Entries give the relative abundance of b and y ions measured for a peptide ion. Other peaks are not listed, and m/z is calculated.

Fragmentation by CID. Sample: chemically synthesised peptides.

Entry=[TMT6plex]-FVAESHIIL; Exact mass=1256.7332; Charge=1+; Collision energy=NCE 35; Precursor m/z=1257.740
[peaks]
476.307 / 40 = b2
547.344 / 50 = b3
676.387 / 140 = b4
763.419 / 150 = b5
782.441 / 10 = y7
881.509 / 10 = y8
900.478 / 549 = b6
1013.562 / 999 = b7
1126.646 / 849 = b8

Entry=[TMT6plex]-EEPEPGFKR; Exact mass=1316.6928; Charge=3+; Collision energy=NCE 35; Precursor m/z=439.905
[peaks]
175.119 / 40 = y1
254.156 / 10 = y4++
303.214 / 999 = y2
359.213 / 40 = b1
367.203 / 20 = y6++
415.730 / 220 = y7++
450.282 / 60 = y3
488.255 / 480 = b2
507.304 / 140 = y4
572.298 / 10 = b8++
585.308 / 80 = b3
604.357 / 450 = y5
714.351 / 450 = b4

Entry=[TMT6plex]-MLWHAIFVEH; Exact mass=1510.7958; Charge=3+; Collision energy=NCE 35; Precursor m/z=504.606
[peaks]
156.077 / 77 = y1
384.188 / 77 = y3
399.220 / 999 = b4++
426.722 / 230 = y7++
434.739 / 615 = b5++
474.295 / 154 = b2
491.281 / 384 = b6++
531.256 / 230 = y4
564.815 / 461 = b7++
614.349 / 154 = b8++
644.340 / 384 = y5
660.374 / 154 = b3
678.870 / 692 = b9++
715.377 / 384 = y6
797.433 / 77 = b4
852.436 / 77 = y7

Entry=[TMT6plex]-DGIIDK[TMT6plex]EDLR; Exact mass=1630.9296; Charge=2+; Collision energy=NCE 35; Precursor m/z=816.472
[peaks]
288.203 / 579 = y2
345.197 / 140 = b1
402.219 / 50 = b2
403.230 / 50 = y3
445.269 / 100 = y5++
515.303 / 70 = b3
615.361 / 20 = b7++
628.387 / 170 = b4
644.377 / 749 = y9++
672.874 / 150 = b8++
729.416 / 100 = b9++
743.414 / 679 = b5
889.530 / 609 = y5
1004.557 / 60 = y6
1100.672 / 20 = b6
1117.641 / 70 = y7
1229.714 / 70 = b7
1230.725 / 40 = y8
1287.747 / 150 = y9
1344.741 / 999 = b8
1457.825 / 50 = b9

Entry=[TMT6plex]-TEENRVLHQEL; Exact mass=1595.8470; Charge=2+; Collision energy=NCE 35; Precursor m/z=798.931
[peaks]
331.218 / 30 = b1
389.203 / 20 = y3
430.227 / 40 = b5++
460.260 / 130 = b2
479.761 / 10 = b6++
526.262 / 130 = y4
536.303 / 30 = b7++
569.304 / 20 = y9++
589.303 / 180 = b3
604.833 / 390 = b8++
633.826 / 10 = y10++
639.346 / 60 = y5
668.862 / 599 = b9++
703.346 / 70 = b4
733.383 / 999 = b10++
738.414 / 50 = y6
859.447 / 70 = b5
894.516 / 40 = y7
958.516 / 80 = b6
1008.559 / 240 = y8
1071.600 / 220 = b7
1137.601 / 100 = y9
1208.658 / 120 = b8
1266.644 / 60 = y10

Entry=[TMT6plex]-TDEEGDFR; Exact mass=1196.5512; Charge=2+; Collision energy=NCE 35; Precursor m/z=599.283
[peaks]
175.119 / 20 = y1
322.187 / 849 = y2
331.218 / 20 = b1
446.245 / 240 = b2
494.236 / 110 = y4
575.287 / 100 = b3
623.278 / 70 = y5
704.330 / 130 = b4
752.321 / 150 = y6
761.352 / 20 = b5
867.348 / 30 = y7
876.378 / 999 = b6
1023.447 / 60 = b7

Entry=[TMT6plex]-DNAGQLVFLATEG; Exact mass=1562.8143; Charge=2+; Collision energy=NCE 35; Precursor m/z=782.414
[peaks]
306.130 / 10 = y3
377.167 / 10 = y4
490.251 / 10 = y5
637.319 / 50 = y6
715.357 / 20 = b5
736.388 / 999 = y7
828.441 / 20 = b6
927.510 / 90 = b7
1074.578 / 30 = b8
1187.662 / 40 = b9
1258.699 / 40 = b10

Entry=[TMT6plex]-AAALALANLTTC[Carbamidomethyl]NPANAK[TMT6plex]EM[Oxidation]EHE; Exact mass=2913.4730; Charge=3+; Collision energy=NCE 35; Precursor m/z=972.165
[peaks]
372.244 / 91 = b2
414.162 / 91 = y3
443.282 / 182 = b3
556.366 / 363 = b4
559.771 / 91 = y7++
561.197 / 273 = y4
616.793 / 182 = y8++
627.403 / 999 = b5
690.240 / 182 = y5
700.838 / 454 = y10++
740.487 / 636 = b6
757.859 / 182 = y11++
811.524 / 545 = b7
837.874 / 454 = y12++
888.398 / 454 = y13++
925.567 / 818 = b8
938.922 / 636 = y14++
995.464 / 182 = y15++
1038.651 / 545 = b9
1047.498 / 273 = y6
1052.485 / 363 = y16++
1088.004 / 182 = y17++
1113.127 / 273 = b18++
1118.535 / 273 = y7
1139.699 / 363 = b10
1144.546 / 182 = y18++
1177.649 / 273 = b19++
1180.065 / 273 = y19++
1232.578 / 182 = y8
1236.607 / 182 = y20++
1240.746 / 182 = b11
1251.167 / 91 = b20++
1272.125 / 91 = y21++
1303.615 / 91 = y9
1307.644 / 91 = y22++
1315.688 / 454 = b21++
1384.217 / 91 = b22++
1400.777 / 363 = b12
1514.820 / 273 = b13

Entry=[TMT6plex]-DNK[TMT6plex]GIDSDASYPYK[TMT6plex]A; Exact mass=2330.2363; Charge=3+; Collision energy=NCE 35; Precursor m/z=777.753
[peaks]
345.197 / 125 = b1
354.218 / 31 = y4++
408.753 / 31 = b3++
435.750 / 16 = y5++
437.263 / 47 = b4++
447.313 / 62 = y2
459.240 / 31 = b2
493.805 / 94 = b5++
551.319 / 765 = b6++
572.298 / 16 = y8++
594.835 / 47 = b7++
610.376 / 62 = y3
652.348 / 999 = b8++
673.327 / 16 = y10++
687.867 / 265 = b9++
707.429 / 718 = y4
731.383 / 375 = b10++
758.380 / 31 = y12++
812.915 / 375 = b11++
816.498 / 31 = b3
861.441 / 62 = b12++
870.492 / 140 = y5
937.009 / 47 = y13++
942.973 / 16 = b13++
957.524 / 109 = y6
986.604 / 31 = b5
994.030 / 140 = y14++
1028.561 / 281 = y7
1101.630 / 31 = b6
1143.588 / 16 = y8
1230.620 / 219 = y9
1345.647 / 16 = y10
1624.822 / 16 = b11

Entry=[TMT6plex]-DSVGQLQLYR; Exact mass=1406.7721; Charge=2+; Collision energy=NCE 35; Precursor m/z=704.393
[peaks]
338.182 / 80 = y2
345.197 / 539 = b1
346.708 / 50 = y5++
410.737 / 20 = y6++
432.229 / 280 = b2
451.266 / 110 = y3
531.298 / 470 = b3
532.298 / 40 = y9++
579.325 / 120 = y4
588.319 / 160 = b4
692.409 / 150 = y5
716.378 / 609 = b5
820.468 / 80 = y6
829.462 / 320 = b6
877.489 / 669 = y7
957.520 / 619 = b7
976.557 / 270 = y8
1063.589 / 999 = y9
1070.604 / 490 = b8
1233.668 / 350 = b9

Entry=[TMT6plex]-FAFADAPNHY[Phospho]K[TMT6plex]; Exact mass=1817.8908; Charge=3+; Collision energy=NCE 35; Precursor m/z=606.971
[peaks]
376.276 / 70 = y1
377.239 / 40 = b1
378.686 / 120 = y3++
435.707 / 90 = y4++
448.276 / 20 = b2
484.234 / 170 = y5++
519.752 / 999 = y6++
577.266 / 30 = y7++
595.344 / 90 = b3
600.804 / 120 = b9++
619.305 / 80 = y2
666.381 / 20 = b4
686.318 / 10 = y9++
721.837 / 20 = y10++
722.318 / 50 = b10++
756.364 / 40 = y3
781.408 / 619 = b5
852.445 / 130 = b6
870.407 / 20 = y4
967.460 / 10 = y5
1063.541 / 30 = b8

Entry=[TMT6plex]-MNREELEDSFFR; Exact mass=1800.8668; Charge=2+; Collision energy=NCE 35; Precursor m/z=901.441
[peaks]
361.211 / 20 = b1
400.682 / 80 = y6++
469.256 / 20 = y3
475.254 / 30 = b2
556.288 / 949 = y4
566.287 / 40 = b7++
586.267 / 10 = y9++
623.800 / 170 = b8++
631.355 / 50 = b3
664.318 / 20 = y10++
667.316 / 40 = b9++
671.315 / 190 = y5
721.339 / 20 = y11++
740.851 / 90 = b10++
760.397 / 70 = b4
800.357 / 60 = y6
814.385 / 160 = b11++
889.440 / 80 = b5
913.441 / 110 = y7
1002.524 / 30 = b6
1042.484 / 60 = y8
1131.567 / 190 = b7
1171.527 / 70 = y9
1246.594 / 999 = b8
1333.625 / 20 = b9
1480.694 / 30 = b10
1627.762 / 80 = b11

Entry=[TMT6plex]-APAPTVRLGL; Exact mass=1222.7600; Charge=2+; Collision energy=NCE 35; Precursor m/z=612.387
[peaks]
301.207 / 280 = b1
302.207 / 10 = y3
378.242 / 10 = y7++
458.309 / 10 = y4
461.787 / 140 = b7++
469.297 / 100 = b3
518.329 / 30 = b8++
546.840 / 30 = b9++
557.377 / 20 = y5
667.398 / 50 = b5
755.477 / 90 = y7
766.466 / 50 = b6
826.515 / 20 = y8
923.567 / 999 = y9